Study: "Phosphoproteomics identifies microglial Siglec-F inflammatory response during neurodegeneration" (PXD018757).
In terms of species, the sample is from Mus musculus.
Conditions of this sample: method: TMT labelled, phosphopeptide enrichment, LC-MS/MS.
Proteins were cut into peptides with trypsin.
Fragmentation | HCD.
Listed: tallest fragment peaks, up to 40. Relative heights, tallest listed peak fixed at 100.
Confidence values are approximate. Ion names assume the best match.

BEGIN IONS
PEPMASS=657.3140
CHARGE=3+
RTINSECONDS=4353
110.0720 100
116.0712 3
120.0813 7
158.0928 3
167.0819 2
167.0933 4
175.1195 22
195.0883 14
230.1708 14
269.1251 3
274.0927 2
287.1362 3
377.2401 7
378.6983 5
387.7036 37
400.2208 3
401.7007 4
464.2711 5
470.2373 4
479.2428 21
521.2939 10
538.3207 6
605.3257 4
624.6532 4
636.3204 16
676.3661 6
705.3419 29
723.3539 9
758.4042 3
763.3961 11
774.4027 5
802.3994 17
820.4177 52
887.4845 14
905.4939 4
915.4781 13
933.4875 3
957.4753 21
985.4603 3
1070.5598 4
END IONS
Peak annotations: 110.0720: Imm-H, 120.0813: Imm-F, 158.0928: y1-NH3, 167.0933: internal HG-CO, 175.1195: y1, 195.0883: internal HG, 230.1708: tag ion, 287.1362: y2-NH3, 377.2401: b1, 400.2208: y3-NH3, 464.2711: b2, 470.2373: y9-H2O^2, 479.2428: y9^2, 521.2939: b3, 605.3257: y5, 624.6532: prec-H3PO4^3, 636.3204: b4, 676.3661: y6, 705.3419: b5-H3PO4, 763.3961: y7, 802.3994: b6-H3PO4, 820.4177: y8, 915.4781: b7-H3PO4, 957.4753: y9, 985.4603: prec^2, 1070.5598: y10
What it could be:
1. [TMT6plex]-FSGDS[Phospho]PIHGSASTLER (99%)
PTMs: a TMT 6/10/11-plex tag on the N-terminus and phosphorylation on S5
Calculated monoisotopic mass: 1968.9145 Da
Explained intensity: 80%
Bonds covered: 11 of 15
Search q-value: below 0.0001
Protein: ubiquitinyl hydrolase 1 (Usp31, E9Q6Y8)
Neutral mass: 1968.920 Da
Order taken from the database: S5-P6, S12-E15